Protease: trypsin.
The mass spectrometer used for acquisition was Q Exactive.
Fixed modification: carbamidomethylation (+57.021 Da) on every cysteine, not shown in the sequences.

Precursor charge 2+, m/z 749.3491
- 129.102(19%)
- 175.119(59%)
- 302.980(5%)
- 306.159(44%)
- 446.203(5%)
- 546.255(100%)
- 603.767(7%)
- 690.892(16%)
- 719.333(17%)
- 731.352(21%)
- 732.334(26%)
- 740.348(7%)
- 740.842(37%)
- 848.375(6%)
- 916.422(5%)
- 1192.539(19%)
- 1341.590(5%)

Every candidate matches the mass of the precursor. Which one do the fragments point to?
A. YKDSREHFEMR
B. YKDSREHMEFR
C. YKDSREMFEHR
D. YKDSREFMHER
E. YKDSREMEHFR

Option A, YKDSREHFEMR.

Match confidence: near certain
Ion assignments: 175.119 y1, 306.159 y2, 719.333 y5, 848.375 y6, 546.255 y8++, 603.767 y9++, 916.422 b7, 1192.539 b9, 740.348 precursor-H2O++, 740.842 precursor-NH3++